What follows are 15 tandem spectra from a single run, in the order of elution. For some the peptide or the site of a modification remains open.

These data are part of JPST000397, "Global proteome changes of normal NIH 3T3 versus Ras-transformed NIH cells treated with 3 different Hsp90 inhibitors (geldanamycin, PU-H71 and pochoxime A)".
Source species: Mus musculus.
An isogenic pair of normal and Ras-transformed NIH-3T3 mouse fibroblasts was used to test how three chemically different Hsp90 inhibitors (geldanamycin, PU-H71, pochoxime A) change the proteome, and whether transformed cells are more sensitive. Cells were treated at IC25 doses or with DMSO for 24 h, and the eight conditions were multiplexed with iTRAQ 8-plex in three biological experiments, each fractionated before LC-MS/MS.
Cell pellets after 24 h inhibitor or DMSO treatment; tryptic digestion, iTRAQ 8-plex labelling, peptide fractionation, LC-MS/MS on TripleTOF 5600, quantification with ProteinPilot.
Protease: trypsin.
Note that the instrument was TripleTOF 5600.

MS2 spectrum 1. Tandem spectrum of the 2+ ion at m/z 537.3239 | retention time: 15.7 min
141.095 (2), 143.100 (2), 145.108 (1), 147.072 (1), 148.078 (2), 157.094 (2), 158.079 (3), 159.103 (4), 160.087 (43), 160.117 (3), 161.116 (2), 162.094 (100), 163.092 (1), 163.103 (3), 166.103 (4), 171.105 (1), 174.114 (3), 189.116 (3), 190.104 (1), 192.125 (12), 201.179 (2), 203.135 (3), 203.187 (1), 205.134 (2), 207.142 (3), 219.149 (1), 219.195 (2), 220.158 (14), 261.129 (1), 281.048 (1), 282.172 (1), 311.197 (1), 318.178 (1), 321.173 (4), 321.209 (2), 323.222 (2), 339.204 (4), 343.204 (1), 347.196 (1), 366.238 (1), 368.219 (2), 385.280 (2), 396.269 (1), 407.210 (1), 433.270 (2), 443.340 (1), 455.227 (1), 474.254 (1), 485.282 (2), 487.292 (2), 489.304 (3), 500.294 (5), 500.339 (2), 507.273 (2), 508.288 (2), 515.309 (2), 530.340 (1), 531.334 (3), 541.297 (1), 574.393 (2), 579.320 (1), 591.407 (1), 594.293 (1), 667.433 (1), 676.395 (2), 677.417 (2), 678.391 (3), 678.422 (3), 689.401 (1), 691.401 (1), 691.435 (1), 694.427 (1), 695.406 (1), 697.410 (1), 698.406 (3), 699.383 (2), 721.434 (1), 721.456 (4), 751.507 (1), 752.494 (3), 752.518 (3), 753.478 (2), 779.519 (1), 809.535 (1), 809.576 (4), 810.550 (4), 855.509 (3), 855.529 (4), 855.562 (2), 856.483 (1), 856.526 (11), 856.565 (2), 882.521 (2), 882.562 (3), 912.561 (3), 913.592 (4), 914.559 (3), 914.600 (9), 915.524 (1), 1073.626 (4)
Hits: no reliable match

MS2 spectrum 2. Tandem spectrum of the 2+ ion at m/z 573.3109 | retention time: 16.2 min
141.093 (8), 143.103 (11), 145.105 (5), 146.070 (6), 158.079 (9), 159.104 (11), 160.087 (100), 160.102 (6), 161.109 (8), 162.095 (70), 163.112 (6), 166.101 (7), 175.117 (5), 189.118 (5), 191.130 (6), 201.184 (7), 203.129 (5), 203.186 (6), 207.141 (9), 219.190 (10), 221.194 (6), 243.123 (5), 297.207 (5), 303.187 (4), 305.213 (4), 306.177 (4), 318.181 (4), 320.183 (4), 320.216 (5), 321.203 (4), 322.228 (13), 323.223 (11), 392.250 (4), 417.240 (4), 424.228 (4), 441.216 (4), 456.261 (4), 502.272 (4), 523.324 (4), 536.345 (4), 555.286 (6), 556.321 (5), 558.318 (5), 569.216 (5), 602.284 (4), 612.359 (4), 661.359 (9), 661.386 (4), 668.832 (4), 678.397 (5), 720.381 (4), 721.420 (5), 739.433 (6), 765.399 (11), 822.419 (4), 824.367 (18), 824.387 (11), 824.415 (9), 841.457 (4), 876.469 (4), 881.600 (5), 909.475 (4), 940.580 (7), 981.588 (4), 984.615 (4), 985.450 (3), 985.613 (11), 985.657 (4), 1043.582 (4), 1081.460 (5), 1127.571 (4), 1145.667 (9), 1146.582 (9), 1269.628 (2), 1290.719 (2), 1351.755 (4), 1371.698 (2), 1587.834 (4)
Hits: not identified

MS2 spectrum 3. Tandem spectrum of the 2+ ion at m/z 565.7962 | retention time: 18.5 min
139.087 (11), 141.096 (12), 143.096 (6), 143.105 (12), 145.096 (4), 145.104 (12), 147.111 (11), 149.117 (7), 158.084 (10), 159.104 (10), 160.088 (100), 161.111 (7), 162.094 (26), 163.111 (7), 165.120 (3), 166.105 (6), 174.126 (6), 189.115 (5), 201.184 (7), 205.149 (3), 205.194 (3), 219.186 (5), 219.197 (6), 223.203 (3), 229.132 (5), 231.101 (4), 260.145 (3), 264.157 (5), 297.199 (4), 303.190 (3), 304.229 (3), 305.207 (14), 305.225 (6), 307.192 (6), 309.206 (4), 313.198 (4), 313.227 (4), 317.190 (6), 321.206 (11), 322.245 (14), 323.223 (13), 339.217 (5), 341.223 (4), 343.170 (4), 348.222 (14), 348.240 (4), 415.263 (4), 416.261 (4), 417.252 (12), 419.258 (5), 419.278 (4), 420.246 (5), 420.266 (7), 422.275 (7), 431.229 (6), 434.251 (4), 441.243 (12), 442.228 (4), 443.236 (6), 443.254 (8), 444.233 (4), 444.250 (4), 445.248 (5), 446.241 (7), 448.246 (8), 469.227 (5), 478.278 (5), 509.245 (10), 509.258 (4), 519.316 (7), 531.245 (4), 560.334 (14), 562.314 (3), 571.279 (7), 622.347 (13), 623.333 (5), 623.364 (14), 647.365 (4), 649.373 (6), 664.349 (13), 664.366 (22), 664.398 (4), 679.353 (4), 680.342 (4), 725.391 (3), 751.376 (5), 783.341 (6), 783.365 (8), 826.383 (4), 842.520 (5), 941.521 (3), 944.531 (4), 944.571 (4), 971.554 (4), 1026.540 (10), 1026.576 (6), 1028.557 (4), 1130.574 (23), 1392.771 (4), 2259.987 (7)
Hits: not identified

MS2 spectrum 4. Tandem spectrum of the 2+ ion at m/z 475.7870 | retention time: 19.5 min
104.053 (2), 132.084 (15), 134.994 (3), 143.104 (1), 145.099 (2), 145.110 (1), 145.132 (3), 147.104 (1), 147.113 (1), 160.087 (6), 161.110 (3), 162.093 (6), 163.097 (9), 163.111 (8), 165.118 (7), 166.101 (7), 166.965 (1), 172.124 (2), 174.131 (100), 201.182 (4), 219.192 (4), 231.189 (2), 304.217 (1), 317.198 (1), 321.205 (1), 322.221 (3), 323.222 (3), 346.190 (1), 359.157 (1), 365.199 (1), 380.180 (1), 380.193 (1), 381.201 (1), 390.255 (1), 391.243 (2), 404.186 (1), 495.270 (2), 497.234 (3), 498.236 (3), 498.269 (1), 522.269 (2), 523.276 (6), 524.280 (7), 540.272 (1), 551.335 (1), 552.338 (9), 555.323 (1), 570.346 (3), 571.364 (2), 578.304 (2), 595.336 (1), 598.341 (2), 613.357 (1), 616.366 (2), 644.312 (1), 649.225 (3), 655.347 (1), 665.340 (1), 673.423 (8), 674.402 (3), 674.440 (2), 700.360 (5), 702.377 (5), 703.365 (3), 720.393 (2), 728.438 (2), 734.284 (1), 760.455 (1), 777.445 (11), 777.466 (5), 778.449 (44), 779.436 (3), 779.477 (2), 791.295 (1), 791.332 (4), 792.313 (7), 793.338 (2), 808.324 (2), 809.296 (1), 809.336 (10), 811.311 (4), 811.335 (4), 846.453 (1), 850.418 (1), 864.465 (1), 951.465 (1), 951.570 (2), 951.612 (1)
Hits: none found

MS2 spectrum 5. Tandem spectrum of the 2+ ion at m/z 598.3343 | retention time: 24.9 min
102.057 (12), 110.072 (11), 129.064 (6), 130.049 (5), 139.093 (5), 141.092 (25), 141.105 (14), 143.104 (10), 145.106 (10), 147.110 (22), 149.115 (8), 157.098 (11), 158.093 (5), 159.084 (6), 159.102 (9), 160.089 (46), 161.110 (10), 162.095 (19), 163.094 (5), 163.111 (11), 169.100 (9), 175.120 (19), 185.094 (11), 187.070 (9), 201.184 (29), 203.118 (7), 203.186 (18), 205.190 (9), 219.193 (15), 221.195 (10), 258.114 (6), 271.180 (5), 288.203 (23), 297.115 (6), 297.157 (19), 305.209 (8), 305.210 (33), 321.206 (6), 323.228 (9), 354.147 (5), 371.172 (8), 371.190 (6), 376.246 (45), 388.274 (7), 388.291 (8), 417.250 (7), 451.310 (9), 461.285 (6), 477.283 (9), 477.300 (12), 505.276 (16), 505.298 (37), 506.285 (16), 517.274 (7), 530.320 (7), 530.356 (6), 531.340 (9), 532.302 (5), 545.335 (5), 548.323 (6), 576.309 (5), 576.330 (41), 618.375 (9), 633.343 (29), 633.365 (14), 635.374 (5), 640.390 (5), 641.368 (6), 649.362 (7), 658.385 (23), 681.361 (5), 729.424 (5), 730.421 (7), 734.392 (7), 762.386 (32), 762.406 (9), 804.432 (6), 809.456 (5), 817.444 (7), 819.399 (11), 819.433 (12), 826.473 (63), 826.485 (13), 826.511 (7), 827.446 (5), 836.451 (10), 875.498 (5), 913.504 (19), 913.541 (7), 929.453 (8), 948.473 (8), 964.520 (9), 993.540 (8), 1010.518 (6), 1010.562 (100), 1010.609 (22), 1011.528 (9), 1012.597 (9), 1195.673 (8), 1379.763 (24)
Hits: unassigned
Some peaks fit a peptide that may have been co-isolated: [iTRAQ8plex]-AEAGEGQK[iTRAQ8plex]PSPAQLELR [z=4] - 175.120 is y1 | 288.203 is y2 | 576.330 is b3 | 658.385 is y5 | 729.424 is y6 | 826.473 is y7 | 913.504 is y8 | 1010.562 is y9

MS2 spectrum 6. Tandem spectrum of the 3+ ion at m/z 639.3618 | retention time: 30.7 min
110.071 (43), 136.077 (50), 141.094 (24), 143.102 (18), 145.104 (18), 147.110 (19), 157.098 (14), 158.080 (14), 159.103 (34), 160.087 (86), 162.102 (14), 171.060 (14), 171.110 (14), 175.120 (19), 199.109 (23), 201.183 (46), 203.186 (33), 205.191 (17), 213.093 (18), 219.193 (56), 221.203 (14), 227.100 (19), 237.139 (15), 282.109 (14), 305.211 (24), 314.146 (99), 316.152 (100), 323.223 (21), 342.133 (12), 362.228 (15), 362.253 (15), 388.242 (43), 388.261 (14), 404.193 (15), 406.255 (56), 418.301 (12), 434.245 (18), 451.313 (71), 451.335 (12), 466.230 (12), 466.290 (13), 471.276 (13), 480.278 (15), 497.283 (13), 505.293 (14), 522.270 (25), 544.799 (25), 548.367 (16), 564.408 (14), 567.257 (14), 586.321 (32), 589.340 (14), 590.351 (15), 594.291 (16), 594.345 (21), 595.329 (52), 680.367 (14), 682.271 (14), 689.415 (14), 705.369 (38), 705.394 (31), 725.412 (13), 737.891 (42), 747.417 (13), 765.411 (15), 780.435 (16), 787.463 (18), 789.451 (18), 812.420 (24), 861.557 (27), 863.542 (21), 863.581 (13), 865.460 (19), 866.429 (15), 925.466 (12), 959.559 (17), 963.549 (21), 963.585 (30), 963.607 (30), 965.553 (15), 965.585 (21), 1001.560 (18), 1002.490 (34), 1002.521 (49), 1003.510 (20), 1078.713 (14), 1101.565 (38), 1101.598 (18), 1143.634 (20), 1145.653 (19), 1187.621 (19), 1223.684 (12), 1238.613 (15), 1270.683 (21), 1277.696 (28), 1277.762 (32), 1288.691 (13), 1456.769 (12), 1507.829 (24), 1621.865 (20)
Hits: unidentified

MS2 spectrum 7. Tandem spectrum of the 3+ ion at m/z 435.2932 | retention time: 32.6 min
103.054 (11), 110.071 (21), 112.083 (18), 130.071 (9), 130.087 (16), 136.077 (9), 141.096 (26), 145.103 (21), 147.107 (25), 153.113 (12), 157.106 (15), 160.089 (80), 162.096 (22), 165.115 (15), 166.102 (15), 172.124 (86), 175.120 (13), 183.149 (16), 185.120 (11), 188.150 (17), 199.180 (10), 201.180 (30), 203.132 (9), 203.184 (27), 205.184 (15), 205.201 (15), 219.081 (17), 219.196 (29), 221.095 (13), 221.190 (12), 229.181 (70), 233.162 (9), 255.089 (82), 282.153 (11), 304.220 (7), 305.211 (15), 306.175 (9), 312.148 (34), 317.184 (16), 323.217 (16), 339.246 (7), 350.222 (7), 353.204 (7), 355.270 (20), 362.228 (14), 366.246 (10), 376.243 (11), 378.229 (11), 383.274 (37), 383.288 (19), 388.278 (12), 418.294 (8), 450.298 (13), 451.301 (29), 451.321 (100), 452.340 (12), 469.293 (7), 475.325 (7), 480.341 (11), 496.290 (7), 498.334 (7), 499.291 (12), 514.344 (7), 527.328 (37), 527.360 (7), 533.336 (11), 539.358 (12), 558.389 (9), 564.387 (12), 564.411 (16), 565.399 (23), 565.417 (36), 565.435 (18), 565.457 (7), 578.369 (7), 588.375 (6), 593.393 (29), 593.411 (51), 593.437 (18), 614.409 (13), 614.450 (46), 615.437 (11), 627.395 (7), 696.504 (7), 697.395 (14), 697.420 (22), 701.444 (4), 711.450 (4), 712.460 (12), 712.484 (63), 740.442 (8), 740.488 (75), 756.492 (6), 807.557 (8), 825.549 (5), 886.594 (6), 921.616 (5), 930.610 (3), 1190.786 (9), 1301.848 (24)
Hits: unidentified

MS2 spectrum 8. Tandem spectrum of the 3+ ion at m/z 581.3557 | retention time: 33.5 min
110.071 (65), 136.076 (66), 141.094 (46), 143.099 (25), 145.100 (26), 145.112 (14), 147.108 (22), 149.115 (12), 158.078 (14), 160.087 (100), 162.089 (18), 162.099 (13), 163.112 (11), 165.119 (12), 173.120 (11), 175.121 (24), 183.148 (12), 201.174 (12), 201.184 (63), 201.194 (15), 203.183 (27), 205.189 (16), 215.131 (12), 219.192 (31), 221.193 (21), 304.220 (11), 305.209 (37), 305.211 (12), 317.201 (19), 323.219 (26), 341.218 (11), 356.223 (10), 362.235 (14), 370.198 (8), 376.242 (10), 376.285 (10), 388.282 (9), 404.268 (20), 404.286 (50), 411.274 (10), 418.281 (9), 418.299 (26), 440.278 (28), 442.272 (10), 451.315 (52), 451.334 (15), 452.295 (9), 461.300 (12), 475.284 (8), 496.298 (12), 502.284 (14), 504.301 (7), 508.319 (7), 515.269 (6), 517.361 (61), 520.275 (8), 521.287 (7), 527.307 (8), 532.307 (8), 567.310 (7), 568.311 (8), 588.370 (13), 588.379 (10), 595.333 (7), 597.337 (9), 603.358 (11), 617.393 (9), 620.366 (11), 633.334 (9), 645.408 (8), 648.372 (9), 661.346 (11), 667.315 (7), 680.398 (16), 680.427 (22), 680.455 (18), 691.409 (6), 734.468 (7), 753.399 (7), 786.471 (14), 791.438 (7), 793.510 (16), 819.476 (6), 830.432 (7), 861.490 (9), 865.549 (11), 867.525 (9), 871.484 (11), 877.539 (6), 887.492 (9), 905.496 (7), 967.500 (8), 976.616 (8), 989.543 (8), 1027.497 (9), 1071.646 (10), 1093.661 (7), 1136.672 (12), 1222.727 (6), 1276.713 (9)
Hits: {"[iTRAQ8plex]-VLYLYPTHK[iTRAQ8plex]": "favoured, 70%", "something unlisted": "outside chance, 30%"}
Ion assignments: 110.071 is H immonium | 136.076 is Y immonium | 305.211 is whole tag | 376.285 is a1 | 404.286 is b1 | 451.315 is y1 | 517.361 is b2 | 588.379 is y2 | 680.427 is b3 | 786.471 is y4 | 793.510 is b4 | 1136.672 is b7-H2O

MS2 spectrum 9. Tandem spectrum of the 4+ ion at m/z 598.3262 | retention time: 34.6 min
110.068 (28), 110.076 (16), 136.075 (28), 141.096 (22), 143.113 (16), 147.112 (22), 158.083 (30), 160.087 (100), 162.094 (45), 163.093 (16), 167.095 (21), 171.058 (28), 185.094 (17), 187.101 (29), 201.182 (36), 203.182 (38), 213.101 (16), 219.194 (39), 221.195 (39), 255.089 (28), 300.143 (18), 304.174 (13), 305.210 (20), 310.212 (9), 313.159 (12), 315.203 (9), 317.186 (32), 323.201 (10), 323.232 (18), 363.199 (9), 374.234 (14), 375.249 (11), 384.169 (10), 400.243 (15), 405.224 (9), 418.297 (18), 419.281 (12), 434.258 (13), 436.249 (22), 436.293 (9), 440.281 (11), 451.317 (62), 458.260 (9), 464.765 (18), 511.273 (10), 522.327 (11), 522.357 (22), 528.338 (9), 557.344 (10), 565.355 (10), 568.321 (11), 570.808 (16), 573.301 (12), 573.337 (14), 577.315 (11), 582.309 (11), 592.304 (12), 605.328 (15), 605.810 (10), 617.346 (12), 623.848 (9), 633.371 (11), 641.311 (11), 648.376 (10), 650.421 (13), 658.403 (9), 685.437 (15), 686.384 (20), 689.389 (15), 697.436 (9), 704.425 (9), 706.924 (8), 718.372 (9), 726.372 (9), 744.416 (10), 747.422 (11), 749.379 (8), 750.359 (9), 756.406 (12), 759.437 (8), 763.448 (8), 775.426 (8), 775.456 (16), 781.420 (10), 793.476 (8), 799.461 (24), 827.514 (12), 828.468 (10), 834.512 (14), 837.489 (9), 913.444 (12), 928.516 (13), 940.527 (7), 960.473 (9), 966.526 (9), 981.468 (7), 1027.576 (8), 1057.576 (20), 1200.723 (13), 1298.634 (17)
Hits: no confident match

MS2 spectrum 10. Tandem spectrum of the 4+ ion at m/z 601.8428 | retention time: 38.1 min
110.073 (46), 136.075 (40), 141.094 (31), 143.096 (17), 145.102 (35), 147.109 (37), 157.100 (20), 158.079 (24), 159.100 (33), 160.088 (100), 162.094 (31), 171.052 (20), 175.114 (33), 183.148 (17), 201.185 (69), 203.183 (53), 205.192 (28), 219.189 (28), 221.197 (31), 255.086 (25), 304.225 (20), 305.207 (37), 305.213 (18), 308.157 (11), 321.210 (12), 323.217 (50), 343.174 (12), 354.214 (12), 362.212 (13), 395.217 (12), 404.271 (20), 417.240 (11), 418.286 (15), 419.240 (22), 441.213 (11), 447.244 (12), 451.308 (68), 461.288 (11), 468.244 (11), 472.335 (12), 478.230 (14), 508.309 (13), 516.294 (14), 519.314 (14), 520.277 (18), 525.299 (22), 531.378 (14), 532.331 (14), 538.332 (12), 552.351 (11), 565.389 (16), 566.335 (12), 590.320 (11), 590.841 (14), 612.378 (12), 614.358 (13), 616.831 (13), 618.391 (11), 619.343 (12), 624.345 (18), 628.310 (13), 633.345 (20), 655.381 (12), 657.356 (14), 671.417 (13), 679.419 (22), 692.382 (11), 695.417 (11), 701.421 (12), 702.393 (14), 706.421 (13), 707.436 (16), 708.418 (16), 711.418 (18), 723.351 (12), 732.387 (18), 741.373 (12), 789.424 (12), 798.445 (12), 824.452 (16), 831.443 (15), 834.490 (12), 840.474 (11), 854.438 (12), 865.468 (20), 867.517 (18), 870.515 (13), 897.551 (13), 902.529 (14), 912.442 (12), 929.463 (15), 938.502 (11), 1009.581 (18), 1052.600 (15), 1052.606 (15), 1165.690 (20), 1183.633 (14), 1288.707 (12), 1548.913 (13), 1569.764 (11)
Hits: unidentified

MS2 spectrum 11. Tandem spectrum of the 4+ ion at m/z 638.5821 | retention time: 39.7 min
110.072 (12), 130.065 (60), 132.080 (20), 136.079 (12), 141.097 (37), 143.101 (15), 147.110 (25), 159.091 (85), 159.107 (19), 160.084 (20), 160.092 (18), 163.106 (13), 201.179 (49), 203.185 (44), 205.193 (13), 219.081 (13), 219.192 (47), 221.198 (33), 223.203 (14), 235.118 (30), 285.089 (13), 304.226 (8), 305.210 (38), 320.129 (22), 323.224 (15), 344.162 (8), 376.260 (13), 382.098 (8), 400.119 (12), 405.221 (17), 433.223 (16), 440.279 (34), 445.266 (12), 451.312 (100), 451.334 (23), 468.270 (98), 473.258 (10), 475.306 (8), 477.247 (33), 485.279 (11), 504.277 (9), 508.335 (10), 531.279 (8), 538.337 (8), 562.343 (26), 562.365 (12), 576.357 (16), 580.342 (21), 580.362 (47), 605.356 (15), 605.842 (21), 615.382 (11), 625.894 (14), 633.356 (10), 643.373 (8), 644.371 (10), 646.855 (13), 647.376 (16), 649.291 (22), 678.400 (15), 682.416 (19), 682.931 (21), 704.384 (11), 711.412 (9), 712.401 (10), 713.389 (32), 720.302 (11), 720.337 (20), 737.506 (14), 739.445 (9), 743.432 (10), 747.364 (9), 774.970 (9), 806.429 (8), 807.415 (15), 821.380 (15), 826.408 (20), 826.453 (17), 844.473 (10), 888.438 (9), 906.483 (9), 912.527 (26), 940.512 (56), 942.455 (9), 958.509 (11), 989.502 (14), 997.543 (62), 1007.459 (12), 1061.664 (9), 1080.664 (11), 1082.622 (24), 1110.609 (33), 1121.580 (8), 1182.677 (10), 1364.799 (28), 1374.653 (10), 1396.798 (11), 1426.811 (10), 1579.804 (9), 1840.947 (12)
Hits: no reliable match

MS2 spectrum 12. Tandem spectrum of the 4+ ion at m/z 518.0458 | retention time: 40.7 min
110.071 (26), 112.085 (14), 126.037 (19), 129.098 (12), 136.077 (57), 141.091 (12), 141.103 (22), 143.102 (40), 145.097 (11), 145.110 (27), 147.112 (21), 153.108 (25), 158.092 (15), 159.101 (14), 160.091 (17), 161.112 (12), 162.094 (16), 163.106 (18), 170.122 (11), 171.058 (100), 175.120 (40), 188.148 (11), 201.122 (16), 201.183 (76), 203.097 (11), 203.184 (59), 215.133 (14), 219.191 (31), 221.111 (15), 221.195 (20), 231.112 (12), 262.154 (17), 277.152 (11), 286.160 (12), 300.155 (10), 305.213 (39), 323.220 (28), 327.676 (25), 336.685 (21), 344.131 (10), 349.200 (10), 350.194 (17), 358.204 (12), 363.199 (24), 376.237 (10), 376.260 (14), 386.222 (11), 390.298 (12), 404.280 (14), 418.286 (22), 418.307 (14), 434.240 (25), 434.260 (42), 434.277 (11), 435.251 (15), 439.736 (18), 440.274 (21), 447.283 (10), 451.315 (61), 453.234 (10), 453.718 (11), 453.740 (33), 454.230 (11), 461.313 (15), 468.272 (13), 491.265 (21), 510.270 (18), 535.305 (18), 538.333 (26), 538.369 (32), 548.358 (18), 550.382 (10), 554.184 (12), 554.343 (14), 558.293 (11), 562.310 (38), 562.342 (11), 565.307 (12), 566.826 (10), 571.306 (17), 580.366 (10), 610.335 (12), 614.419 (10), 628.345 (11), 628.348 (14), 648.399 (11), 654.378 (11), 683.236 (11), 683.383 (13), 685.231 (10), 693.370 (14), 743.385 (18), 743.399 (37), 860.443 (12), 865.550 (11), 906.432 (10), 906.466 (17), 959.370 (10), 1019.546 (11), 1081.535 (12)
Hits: unassigned

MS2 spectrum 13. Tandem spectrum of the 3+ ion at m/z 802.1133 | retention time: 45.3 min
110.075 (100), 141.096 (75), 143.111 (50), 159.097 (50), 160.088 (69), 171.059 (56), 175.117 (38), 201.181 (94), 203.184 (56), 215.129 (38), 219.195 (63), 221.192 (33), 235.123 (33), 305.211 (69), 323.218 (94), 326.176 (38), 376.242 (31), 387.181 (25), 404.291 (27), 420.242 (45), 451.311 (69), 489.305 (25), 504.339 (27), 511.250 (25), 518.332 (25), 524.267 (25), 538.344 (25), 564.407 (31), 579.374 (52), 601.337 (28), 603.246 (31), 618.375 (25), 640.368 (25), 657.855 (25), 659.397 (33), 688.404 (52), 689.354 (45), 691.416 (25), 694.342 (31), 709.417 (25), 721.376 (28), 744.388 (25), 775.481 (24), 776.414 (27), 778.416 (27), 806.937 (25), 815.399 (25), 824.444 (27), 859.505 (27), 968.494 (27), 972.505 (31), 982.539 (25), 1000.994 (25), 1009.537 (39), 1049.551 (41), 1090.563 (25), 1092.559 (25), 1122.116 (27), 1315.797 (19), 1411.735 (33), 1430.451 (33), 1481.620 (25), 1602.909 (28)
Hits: no reliable match

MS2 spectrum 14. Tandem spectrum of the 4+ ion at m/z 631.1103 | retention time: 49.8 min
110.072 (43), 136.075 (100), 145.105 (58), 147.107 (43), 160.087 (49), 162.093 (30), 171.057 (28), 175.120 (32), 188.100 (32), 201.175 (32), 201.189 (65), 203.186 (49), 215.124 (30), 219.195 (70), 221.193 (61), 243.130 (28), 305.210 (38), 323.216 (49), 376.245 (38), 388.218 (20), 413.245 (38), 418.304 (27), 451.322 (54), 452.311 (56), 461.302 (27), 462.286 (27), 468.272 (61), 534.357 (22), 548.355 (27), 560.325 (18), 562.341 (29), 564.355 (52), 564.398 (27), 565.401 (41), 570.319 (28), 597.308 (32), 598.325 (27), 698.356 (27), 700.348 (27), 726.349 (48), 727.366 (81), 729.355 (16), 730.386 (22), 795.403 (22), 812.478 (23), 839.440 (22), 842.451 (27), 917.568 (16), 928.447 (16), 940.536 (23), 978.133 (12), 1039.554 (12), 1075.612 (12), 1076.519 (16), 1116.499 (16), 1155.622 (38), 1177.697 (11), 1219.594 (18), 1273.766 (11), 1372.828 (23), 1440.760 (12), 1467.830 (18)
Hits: none found

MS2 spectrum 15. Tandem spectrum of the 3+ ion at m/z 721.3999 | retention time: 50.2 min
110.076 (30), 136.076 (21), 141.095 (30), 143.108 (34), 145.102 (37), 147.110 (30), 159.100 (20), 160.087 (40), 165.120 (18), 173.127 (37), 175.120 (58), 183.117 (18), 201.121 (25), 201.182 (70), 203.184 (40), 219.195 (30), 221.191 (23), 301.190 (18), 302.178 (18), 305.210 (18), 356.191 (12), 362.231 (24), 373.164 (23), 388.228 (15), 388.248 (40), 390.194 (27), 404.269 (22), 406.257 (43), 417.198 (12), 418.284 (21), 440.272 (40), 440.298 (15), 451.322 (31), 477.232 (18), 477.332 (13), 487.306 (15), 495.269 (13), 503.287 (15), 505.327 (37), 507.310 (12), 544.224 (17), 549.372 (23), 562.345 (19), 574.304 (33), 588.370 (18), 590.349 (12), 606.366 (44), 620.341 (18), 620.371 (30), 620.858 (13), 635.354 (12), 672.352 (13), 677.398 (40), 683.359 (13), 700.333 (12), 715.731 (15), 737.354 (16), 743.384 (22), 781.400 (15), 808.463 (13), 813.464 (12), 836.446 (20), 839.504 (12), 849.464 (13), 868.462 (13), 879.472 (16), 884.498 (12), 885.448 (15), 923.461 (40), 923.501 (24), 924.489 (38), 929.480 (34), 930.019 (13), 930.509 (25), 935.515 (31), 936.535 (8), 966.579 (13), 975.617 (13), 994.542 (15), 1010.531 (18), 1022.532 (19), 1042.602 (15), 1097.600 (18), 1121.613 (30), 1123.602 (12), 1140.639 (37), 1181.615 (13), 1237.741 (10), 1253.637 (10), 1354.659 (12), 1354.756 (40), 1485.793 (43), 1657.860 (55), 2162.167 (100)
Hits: no confident match